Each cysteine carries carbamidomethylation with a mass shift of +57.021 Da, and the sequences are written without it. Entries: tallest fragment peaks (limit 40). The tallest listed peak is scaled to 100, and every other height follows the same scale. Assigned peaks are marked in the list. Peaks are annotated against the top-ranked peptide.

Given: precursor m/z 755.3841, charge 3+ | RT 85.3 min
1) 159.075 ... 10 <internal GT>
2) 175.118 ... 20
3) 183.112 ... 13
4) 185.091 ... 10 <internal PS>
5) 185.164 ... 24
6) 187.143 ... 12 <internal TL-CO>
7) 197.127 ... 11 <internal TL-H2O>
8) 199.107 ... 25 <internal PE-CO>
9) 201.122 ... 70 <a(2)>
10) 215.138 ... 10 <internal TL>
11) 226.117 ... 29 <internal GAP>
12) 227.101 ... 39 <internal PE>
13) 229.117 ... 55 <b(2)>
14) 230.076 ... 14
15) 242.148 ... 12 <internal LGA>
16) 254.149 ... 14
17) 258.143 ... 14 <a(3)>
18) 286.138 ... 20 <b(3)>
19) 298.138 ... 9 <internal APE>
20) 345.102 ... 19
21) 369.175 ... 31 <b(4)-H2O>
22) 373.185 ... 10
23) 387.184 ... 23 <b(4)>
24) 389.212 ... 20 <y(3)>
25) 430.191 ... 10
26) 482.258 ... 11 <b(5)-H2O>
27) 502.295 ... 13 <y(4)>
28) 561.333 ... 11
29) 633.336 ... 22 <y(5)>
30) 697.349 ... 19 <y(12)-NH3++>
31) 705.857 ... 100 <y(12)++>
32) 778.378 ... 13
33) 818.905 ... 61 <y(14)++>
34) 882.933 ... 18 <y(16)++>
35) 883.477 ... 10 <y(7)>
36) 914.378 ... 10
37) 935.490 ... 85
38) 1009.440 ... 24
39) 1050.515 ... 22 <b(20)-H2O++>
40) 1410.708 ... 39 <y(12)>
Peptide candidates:
1. DLGTLGAPEPSNTQHIMLNQK (secure)
Mods: none
Precursor mass error: +1.7 ppm
Intensity explained: 73%
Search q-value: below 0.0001
Source protein: Formin-like protein 13 (LOC115585609, A0A671U026)
Location: 497-517
Protein's organism: Sparus aurata
Probable co-eluting peptide: GGDDLDPNYVLSSR, 2+, precursor 754.36. Ions: 175.118 (y(1)) | 230.076 (b(3)) | 345.102 (b(4)) | 561.333 (y(5)) | 935.490 (y(8))

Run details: Organism(s): Sparus aurata. Recorded for this sample: material: skin mucus; treatment: hypoxia. Cleaved with trypsin. Spectrometer: Q Exactive.